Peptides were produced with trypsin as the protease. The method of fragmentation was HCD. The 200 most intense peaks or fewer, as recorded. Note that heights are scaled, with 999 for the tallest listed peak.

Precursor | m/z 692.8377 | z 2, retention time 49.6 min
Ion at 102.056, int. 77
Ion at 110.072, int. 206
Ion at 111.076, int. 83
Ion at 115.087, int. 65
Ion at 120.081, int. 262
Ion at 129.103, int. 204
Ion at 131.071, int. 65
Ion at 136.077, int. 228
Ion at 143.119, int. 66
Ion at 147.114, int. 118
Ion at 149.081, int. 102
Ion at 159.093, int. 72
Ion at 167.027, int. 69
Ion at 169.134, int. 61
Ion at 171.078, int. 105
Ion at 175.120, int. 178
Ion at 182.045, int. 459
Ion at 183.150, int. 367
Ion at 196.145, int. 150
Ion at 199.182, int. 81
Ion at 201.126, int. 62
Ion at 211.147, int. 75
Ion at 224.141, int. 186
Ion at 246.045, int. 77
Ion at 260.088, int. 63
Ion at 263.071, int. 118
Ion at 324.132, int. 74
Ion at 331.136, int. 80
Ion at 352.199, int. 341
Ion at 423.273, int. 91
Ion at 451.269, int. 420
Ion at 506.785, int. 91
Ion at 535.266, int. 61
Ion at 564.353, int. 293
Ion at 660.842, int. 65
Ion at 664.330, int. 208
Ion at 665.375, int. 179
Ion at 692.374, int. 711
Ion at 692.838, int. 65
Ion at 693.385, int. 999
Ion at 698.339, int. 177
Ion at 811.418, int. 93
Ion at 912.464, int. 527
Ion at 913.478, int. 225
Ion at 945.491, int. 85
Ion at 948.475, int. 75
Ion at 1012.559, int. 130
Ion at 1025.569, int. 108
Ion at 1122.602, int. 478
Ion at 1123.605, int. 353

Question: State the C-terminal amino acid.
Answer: Residue: arginine (R).

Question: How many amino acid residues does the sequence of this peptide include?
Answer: A total of 11 residues.

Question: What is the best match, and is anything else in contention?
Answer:
* DM[Oxidation]PITIYQMTR - very high

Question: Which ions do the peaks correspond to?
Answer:
136.077: imm(Y)
175.120: y(1)
263.071: b(2)
535.266: y(4)
660.842: p-CH4SO++
692.838: p++
698.339: y(5)
811.418: y(6)
912.464: y(7)
1122.602: y(9)
1123.605: y(9) isotope

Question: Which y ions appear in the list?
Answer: y1, y4, y5, y6, y7 and y9.

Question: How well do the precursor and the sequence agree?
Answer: Error +5.9 ppm vs. calculated m/z 692.8336.

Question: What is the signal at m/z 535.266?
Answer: The m/z 535.266 peak is y(4), meaning the last 4 residues (QMTR), charge 1+.

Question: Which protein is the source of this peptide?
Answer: Probable proline--tRNA ligase, mitochondrial (AIM10, P39965), residues 133 to 143.